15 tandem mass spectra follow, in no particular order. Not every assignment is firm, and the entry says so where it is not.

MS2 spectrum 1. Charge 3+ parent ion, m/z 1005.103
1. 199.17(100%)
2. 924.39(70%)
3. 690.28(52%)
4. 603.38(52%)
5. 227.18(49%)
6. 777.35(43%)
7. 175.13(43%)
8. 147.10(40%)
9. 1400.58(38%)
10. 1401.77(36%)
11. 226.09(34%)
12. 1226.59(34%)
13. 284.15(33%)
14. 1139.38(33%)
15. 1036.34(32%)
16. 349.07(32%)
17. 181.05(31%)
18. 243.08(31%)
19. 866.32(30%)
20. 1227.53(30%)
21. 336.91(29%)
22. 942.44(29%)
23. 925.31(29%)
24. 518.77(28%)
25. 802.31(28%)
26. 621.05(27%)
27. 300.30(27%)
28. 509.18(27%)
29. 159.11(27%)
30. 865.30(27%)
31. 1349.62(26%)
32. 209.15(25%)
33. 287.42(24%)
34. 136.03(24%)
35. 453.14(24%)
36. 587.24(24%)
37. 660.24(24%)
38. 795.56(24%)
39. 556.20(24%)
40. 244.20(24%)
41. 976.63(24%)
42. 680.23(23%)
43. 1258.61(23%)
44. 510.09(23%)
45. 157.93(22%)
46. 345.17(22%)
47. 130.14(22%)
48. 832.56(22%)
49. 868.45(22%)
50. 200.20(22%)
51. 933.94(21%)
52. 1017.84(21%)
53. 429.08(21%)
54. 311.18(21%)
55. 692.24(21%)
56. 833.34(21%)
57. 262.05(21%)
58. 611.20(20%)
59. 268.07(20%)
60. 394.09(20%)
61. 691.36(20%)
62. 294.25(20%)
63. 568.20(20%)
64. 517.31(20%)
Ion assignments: no ion series assigned
Sequence: no peptide assigned

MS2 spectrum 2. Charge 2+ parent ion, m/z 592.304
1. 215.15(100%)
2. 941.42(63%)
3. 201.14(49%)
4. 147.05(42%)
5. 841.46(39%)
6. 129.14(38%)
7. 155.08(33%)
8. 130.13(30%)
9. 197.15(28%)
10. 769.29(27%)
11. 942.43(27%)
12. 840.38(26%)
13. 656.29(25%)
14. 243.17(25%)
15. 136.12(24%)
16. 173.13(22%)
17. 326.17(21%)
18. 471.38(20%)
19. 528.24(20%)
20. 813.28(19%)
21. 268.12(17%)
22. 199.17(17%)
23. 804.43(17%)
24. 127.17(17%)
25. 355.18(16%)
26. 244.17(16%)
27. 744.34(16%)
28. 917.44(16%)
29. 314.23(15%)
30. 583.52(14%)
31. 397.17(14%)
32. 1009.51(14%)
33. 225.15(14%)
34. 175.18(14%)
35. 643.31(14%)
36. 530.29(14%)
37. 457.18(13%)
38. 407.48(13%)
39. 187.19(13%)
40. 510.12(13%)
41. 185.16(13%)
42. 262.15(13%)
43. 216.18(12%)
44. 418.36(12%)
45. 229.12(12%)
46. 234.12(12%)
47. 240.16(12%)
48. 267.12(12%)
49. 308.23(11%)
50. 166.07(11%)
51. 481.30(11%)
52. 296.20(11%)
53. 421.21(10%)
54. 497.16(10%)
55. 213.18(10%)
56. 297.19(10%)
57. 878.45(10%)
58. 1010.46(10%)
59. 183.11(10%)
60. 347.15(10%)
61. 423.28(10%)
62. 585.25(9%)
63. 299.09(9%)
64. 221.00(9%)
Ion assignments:
| m/z | ion |
|---|---|
| 147.05 | y1 +K |
| 347.15 | y3 +SI |
| 528.24 | y4 +T[+79.9663] |
| 769.29 | y6 +QI |
| 840.38 | y7 +A |
| 941.42 | y8 +T |
| 471.38 | y8 2+ |
| 656.29 | b6 |
| 129.14 | y1-H2O |
| 225.15 | b2-H2O |
| 326.17 | b3-H2O |
| 397.17 | b4-H2O |
| 215.15 | a2 |
| 243.17 | b2 or y2-NH3 |
| 583.52 | p-H2O 2+ |
| 942.43 | y8 isotope |
Sequence: ELTAQIT[+79.9663]SIK
How sure: good
Modifications: phosphorylation on T7 | Calculated monoisotopic mass: 1182.5897 Da | Protein's organism: Mus musculus

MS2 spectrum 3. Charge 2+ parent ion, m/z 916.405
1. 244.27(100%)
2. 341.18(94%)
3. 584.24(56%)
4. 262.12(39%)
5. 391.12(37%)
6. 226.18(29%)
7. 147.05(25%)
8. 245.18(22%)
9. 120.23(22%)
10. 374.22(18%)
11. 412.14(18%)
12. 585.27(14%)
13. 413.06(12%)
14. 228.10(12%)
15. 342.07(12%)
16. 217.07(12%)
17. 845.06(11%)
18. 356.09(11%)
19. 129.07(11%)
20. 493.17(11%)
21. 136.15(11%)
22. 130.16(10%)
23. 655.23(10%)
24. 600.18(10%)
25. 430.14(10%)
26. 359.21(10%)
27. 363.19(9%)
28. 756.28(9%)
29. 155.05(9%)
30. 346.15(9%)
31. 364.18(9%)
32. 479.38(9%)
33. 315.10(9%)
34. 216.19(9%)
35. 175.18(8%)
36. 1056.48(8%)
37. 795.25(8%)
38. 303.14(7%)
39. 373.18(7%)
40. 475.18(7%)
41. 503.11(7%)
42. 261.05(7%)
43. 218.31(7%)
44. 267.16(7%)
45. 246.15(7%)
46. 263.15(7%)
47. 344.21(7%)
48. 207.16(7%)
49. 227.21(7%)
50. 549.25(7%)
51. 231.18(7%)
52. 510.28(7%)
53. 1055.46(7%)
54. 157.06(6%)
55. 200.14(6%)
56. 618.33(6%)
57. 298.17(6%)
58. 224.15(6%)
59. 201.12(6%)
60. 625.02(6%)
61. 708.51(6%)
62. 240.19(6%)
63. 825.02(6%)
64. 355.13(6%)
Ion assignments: no ion series assigned
Sequence: unidentified

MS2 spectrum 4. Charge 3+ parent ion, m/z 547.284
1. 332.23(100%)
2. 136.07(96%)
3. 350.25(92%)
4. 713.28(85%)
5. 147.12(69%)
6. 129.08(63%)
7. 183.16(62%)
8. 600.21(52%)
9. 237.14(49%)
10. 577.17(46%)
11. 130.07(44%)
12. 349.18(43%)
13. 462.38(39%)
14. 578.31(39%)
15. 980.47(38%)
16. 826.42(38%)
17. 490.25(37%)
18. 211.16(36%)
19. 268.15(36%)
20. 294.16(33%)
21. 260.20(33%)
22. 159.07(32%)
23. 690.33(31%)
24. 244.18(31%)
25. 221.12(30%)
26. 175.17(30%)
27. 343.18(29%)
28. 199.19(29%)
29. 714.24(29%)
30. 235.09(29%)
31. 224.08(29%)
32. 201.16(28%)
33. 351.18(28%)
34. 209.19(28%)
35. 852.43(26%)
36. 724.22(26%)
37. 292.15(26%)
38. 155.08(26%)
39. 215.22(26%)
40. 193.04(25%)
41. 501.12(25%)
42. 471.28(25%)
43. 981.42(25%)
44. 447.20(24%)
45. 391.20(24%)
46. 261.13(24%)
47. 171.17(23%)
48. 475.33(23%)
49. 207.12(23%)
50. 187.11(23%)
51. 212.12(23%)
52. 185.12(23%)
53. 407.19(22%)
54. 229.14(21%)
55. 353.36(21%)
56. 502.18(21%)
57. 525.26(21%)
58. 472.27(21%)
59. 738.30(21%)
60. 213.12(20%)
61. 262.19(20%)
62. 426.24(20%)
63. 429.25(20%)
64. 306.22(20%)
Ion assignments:
| m/z | ion |
|---|---|
| 147.12 | y1 +K |
| 260.20 | y2 +I |
| 187.11 | y3 2+ +L |
| 350.25 | y6 2+ +NVI |
| 600.21 | y10 2+ |
| 129.08 | b2 +AG |
| 826.42 | b9 |
| 471.28 | b10 2+ +D |
| 462.38 | b10-H2O 2+ |
Sequence: AGAALGFGT[+79.9663]DNVILIK
How sure: good
Other contenders: DPDM[+15.9949]VHNTVLELIK (speculative)
The fragments do not clearly separate these candidates.
Modifications: phosphorylation on T9 | Calculated monoisotopic mass: 1638.8382 Da | Protein's organism: Mus musculus

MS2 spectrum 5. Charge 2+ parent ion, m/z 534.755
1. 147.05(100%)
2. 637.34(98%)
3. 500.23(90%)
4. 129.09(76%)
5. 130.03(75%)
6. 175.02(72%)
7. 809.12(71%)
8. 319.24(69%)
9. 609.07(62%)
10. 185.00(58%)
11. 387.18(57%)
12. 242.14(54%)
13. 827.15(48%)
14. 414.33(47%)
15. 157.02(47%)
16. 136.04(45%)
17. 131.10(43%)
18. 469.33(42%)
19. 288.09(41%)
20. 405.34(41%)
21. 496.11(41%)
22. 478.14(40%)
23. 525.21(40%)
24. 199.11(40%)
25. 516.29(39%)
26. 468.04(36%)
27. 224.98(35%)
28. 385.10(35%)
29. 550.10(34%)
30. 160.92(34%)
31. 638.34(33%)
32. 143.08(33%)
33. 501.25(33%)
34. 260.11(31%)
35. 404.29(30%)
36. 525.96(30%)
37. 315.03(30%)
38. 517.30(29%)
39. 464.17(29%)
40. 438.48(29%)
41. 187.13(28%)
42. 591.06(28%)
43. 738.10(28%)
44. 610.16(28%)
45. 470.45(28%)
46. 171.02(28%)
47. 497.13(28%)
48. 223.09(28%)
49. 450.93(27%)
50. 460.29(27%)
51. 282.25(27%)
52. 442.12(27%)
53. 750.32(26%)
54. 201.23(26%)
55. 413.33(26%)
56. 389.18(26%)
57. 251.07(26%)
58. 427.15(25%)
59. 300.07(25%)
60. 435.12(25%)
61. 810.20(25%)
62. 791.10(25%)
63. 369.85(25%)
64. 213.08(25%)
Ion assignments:
| m/z | ion |
|---|---|
| 147.05 | y1 +K |
| 260.11 | y2 +L |
| 300.07 | y5 2+ +ST[+79.9663]A |
| 827.15 | y7 +NN |
| 242.14 | b2 +QL |
| 738.10 | b6 |
| 809.12 | b7 +A |
| 129.09 | y1-H2O |
| 251.07 | y5-H3PO4 2+ |
| 224.98 | b2-NH3 |
| 791.10 | b7-H2O |
| 414.33 | y7 2+ or y4-H3PO4 |
| 810.20 | b7 isotope |
Sequence: QLNNST[+79.9663]ALK
How sure: fair
Other contenders: QLNNS[+79.9663]TALK (speculative)
The fragments leave the site open.
Protein's organism: Mus musculus

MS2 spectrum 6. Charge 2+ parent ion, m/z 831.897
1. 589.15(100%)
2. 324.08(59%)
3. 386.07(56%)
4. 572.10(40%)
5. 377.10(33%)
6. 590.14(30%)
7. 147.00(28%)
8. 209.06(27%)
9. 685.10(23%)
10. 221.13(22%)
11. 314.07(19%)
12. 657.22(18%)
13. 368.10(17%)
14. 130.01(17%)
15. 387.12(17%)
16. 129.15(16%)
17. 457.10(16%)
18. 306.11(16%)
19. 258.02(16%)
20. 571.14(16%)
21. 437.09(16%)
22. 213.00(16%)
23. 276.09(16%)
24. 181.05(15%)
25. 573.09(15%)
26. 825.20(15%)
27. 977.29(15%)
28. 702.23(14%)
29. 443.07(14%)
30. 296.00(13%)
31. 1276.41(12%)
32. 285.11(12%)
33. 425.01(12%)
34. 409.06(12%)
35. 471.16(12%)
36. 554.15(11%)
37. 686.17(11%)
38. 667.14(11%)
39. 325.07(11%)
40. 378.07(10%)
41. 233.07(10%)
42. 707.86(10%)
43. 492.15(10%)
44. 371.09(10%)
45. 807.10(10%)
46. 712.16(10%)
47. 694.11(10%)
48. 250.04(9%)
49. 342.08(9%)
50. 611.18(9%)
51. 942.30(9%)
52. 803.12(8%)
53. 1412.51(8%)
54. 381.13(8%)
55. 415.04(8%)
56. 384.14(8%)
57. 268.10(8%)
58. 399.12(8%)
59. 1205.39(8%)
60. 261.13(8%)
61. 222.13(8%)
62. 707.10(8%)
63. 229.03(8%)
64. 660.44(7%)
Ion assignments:
| m/z | ion |
|---|---|
| 147.00 | y1 +K |
| 314.07 | y2 +S[+79.9663] |
| 554.15 | y4 +CH |
| 667.14 | y5 +I |
| 589.15 | y9 2+ |
| 1276.41 | y10 +V |
| 258.02 | b2 +EK |
| 386.07 | b3 +Q |
| 129.15 | y1-H2O |
| 130.01 | y1-NH3 |
| 296.00 | y2-H2O |
| 399.12 | y7-H3PO4 2+ |
| 368.10 | b3-H2O |
| 977.29 | b8-H2O |
| 457.10 | a4 |
| 387.12 | b3 isotope |
Sequence: EKQVPWNLICHS[+79.9663]K at M+1
How sure: good
Modifications: phosphorylation on S12 | Calculated monoisotopic mass: 1660.7797 Da

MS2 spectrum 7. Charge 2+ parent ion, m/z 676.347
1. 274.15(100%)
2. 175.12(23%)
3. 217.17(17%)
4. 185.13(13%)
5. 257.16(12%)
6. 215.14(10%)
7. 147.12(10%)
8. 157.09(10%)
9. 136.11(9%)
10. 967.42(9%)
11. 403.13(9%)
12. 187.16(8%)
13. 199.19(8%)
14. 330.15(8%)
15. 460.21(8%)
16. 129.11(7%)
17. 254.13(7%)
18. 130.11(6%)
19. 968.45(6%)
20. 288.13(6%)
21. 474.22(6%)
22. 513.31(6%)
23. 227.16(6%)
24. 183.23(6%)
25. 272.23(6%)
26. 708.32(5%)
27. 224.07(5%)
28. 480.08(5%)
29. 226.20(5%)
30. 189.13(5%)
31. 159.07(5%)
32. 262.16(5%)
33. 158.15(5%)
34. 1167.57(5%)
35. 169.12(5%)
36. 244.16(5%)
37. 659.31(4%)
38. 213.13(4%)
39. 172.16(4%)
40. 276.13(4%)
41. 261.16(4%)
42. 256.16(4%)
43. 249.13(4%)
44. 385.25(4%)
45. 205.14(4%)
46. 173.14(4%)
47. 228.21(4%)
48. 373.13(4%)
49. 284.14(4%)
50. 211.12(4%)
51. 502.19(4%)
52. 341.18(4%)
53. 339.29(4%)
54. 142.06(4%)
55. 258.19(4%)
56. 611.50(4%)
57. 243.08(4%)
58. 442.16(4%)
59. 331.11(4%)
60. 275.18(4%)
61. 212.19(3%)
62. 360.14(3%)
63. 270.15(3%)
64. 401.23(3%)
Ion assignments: no ion series assigned
Sequence: no reliable match

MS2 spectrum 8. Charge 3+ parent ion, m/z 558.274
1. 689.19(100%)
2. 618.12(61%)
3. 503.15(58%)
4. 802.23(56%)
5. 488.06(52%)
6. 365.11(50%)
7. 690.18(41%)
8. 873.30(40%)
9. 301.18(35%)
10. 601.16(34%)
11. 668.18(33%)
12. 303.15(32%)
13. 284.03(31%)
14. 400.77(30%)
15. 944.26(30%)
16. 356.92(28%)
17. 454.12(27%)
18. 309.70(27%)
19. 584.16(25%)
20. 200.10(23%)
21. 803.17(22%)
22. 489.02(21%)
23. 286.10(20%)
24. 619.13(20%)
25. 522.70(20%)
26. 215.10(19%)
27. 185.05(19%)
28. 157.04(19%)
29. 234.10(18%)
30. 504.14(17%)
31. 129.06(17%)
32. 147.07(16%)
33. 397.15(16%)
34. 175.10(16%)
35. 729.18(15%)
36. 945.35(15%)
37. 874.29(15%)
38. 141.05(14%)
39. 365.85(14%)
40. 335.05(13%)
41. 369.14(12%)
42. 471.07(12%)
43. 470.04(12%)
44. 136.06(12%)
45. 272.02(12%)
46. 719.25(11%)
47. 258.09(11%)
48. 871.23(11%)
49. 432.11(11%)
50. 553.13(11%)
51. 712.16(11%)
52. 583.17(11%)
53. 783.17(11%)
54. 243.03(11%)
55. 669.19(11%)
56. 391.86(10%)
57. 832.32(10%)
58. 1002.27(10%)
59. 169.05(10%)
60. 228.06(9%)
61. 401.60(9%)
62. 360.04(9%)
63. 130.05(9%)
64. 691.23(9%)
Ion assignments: no ion series assigned
Sequence: none found

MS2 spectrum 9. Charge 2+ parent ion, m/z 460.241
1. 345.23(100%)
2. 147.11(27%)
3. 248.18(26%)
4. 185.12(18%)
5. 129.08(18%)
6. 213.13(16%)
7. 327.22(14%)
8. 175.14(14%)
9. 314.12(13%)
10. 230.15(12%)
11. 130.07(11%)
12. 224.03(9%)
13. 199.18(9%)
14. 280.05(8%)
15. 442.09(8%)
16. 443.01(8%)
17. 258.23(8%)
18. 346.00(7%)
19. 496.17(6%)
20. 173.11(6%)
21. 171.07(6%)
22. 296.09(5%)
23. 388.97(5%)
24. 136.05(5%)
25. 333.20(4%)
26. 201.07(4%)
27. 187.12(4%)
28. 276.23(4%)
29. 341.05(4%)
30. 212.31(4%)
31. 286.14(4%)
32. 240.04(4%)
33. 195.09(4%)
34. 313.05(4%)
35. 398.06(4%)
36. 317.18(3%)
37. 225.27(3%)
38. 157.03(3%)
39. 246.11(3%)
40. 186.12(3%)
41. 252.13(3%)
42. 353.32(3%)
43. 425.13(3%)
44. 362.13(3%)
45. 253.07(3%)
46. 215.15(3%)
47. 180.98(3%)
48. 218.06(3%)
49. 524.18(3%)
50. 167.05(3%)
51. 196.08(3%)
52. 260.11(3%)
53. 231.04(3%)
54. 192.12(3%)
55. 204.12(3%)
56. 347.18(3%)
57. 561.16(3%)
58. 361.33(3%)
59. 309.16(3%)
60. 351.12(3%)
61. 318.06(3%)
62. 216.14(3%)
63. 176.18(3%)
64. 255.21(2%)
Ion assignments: no ion series assigned
Sequence: no reliable match

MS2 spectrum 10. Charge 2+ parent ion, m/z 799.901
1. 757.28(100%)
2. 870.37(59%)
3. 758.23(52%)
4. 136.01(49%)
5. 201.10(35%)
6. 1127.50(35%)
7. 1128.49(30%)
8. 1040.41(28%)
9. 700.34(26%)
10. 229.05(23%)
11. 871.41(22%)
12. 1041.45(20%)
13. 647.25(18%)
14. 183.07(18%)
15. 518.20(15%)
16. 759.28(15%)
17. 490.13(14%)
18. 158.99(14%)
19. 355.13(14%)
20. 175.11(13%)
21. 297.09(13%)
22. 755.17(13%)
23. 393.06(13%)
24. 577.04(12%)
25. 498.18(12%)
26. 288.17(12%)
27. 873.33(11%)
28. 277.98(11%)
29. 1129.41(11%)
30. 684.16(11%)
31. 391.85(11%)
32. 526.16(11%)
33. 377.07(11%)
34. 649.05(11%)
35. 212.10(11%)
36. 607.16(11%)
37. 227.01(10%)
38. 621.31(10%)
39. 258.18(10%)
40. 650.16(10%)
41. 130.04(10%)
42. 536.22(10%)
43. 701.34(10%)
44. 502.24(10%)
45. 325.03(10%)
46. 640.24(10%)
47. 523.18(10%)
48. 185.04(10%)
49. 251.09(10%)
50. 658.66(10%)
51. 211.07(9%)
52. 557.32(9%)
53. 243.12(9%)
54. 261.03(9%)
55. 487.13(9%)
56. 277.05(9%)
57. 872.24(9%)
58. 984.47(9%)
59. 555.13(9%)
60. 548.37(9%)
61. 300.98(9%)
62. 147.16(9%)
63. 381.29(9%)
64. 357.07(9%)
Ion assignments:
| m/z | ion |
|---|---|
| 175.11 | y1 +R |
| 277.98 | y2 +C |
| 377.07 | y3 +V |
| 490.13 | y4 +I |
| 700.34 | y6 +PL |
| 757.28 | y7 +G |
| 870.37 | y8 +I |
| 1040.41 | y10 +GL |
| 229.05 | b2 +DL |
| 211.07 | b2-H2O |
| 201.10 | a2 |
| 136.01 | imm. Y |
| 701.34 | y6 isotope |
| 758.23 | y7 isotope |
| 871.41 | y8 isotope |
| 1041.45 | y10 isotope |
Sequence: DLYS[+79.9663]GLIGPLIVCR
How sure: good
Other contenders: DLY[+79.9663]SGLIGPLIVCR (speculative)
The fragments leave the site open.
Modifications: phosphorylation on S4 | Calculated monoisotopic mass: 1597.7939 Da | Protein's organism: Mus musculus

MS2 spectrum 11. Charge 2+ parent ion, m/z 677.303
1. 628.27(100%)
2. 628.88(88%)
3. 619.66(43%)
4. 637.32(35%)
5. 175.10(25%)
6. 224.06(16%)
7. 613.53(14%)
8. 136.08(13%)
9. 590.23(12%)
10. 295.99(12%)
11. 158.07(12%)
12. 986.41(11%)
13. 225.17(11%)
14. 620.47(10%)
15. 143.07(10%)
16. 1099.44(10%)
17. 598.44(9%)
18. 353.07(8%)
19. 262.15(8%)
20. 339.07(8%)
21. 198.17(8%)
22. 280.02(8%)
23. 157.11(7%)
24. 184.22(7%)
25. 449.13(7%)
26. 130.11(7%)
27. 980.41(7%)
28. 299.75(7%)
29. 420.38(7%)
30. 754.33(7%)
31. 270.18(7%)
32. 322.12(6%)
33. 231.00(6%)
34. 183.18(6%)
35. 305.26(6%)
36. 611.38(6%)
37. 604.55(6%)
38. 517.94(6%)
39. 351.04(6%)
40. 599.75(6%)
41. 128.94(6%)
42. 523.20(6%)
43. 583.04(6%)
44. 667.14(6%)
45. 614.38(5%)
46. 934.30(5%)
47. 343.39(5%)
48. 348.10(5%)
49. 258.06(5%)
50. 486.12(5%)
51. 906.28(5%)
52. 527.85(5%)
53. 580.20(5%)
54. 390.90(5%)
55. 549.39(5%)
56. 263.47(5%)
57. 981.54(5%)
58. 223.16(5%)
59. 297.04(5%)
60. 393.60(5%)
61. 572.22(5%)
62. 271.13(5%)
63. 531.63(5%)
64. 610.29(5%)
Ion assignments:
| m/z | ion |
|---|---|
| 175.10 | y1 +R |
| 322.12 | y2 +F |
| 523.20 | y5 +GGS |
| 580.20 | y6 +G |
| 754.33 | y8 +SS |
| 270.18 | b2 +RI |
| 157.11 | y1-H2O |
| 158.07 | y1-NH3 |
| 449.13 | y4-NH3 |
| 986.41 | y10-H3PO4 |
| 1099.44 | y11-H3PO4 |
| 339.07 | b3-H3PO4 |
| 934.30 | b10-H3PO4 |
| 572.22 | a4 |
| 590.23 | b11 2+ or y11-H2O 2+ |
| 628.27 | p-H3PO4 2+ |
| 136.08 | imm. Y |
Sequence: RIS[+79.9663]YSSGGGSFR
How sure: good
Other contenders: RISYS[+79.9663]SGGGSFR (speculative); RISY[+79.9663]SSGGGSFR (speculative)
The fragments leave the site open.
Modifications: phosphorylation on S3 | Calculated monoisotopic mass: 1352.5874 Da | Protein's organism: Mus musculus

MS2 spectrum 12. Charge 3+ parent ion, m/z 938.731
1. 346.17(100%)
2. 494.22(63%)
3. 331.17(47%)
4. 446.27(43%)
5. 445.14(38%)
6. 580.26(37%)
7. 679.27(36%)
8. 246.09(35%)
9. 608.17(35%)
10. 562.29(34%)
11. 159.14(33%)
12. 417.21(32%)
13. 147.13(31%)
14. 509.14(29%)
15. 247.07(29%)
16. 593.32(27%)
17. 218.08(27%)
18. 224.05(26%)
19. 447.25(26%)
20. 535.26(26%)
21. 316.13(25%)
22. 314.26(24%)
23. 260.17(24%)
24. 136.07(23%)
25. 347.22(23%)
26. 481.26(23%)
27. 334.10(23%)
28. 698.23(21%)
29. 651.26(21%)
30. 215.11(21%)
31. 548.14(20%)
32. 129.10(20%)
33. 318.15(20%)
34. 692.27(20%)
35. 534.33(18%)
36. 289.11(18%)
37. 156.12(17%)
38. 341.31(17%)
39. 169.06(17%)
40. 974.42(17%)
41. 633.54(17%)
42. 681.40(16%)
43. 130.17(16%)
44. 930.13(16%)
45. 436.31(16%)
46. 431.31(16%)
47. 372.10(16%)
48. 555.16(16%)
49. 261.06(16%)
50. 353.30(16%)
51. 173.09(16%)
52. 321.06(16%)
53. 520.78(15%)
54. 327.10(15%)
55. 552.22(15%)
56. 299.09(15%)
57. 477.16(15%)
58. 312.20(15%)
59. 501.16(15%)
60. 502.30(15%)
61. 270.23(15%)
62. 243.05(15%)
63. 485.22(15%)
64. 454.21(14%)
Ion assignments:
| m/z | ion |
|---|---|
| 147.13 | y1 +K |
| 692.27 | y6 |
| 974.42 | y16 2+ |
| 334.10 | b2 +[+42.0106]-KY |
| 494.22 | b3 +C[+57.0215] |
| 312.20 | b4 2+ +E |
| 129.10 | y1-H2O |
| 316.13 | b2-H2O |
| 477.16 | b3-NH3 |
| 136.07 | imm. Y |
Sequence: [+42.0106]-KYC[+57.0215]EDESRAY[+79.9663]LGM[+15.9949]ST[+79.9663]LGDLIFK
How sure: speculative
Other contenders: [+42.0106]-KYC[+57.0215]EDESRAYLGM[+15.9949]S[+79.9663]T[+79.9663]LGDLIFK (speculative); [+42.0106]-KYC[+57.0215]EDESRAY[+79.9663]LGM[+15.9949]S[+79.9663]TLGDLIFK (speculative)
The fragments leave the site open.
Protein's organism: Mus musculus

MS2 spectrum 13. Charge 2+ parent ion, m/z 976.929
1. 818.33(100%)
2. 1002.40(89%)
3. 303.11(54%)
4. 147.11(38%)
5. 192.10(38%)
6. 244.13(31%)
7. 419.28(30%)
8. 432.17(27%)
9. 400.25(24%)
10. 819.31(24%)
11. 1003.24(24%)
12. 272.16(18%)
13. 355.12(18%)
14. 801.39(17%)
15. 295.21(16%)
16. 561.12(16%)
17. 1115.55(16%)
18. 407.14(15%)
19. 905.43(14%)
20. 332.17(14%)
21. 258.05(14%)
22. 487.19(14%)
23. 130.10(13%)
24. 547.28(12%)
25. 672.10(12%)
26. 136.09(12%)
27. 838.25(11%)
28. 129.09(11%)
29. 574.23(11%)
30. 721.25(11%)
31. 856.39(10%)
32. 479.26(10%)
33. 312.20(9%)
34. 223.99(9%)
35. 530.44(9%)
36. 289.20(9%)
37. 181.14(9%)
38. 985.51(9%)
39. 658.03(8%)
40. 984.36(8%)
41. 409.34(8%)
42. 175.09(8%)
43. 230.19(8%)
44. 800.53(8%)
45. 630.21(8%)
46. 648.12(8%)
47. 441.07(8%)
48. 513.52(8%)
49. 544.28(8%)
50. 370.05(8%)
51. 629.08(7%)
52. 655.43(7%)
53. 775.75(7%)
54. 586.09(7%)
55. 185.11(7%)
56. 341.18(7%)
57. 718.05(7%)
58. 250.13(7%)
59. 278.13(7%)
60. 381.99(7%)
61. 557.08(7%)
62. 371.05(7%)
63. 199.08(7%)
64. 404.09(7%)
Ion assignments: no ion series assigned
Sequence: none found

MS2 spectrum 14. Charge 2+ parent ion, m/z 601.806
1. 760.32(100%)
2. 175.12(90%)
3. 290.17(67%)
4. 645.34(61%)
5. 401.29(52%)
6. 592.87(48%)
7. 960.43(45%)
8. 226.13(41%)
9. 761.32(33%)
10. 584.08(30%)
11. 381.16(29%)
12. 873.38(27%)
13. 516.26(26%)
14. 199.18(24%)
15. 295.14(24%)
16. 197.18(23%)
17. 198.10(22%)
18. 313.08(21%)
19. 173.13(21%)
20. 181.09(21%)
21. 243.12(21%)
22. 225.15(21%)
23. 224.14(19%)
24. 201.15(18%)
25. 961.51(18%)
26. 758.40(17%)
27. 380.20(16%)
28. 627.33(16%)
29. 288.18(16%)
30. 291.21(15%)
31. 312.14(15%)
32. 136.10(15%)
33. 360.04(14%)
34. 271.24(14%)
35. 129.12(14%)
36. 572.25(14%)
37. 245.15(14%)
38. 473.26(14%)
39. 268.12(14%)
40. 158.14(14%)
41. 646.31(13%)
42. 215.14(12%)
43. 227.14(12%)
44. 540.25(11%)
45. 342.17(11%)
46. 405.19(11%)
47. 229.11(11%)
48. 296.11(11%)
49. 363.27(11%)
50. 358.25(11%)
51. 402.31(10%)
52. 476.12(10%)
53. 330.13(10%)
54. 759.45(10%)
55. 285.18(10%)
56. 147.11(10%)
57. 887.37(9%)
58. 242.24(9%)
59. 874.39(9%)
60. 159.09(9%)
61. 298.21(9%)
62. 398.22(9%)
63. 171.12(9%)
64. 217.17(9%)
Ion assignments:
| m/z | ion |
|---|---|
| 175.12 | y1 +R |
| 645.34 | y4 +NIY[+79.9663] |
| 760.32 | y5 +D |
| 873.38 | y6 +I |
| 960.43 | y7 +S |
| 242.24 | b2 +KL |
| 158.14 | y1-NH3 |
| 224.14 | b2-H2O |
| 225.15 | b2-NH3 |
| 312.14 | b3-NH3 |
| 646.31 | y4 isotope |
| 761.32 | y5 isotope |
| 874.39 | y6 isotope |
| 961.51 | y7 isotope |
Sequence: KLSIDNIY[+79.9663]R at M+1
How sure: good
Modifications: phosphorylation on Y8 | Calculated monoisotopic mass: 1200.5904 Da

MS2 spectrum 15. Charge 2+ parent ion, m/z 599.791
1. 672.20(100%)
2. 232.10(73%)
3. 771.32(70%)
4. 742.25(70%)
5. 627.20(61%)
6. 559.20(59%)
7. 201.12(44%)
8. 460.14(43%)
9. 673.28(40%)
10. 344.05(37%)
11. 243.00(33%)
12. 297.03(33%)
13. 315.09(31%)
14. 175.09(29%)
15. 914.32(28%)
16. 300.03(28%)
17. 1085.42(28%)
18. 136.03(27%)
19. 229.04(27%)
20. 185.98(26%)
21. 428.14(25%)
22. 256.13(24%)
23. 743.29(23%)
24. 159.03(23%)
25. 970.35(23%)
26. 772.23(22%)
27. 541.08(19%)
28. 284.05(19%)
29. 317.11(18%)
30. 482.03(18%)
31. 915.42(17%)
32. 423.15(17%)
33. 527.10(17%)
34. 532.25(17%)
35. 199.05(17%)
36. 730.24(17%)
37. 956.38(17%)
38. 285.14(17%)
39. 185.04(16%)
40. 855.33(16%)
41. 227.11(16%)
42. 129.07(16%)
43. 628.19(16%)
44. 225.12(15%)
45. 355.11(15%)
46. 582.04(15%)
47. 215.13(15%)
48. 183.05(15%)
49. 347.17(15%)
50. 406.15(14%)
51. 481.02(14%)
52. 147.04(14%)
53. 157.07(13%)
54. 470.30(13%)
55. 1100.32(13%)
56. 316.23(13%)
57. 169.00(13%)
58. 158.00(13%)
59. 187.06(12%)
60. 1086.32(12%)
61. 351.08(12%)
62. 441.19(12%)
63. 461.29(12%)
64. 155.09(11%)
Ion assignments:
| m/z | ion |
|---|---|
| 175.09 | y1 +R |
| 347.17 | y3 +TA |
| 460.14 | y4 +L |
| 627.20 | y5 +S[+79.9663] |
| 428.14 | y7 2+ +EV |
| 956.38 | y8 +T |
| 243.00 | b2 +EL |
| 344.05 | b3 +T |
| 157.07 | y1-H2O |
| 229.04 | y2-NH3 |
| 315.09 | y6-H3PO4 2+ |
| 855.33 | y7 or b8-H3PO4 |
| 461.29 | y4 isotope |
Sequence: ELTEVS[+79.9663]LTAR
How sure: firm
Modifications: phosphorylation on S6 | Calculated monoisotopic mass: 1197.5642 Da | Protein's organism: Mus musculus

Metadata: The sample was taken from Mus musculus. The instrument was Orbitrap Fusion Lumos. Fragment tolerance: 0.5 m/z.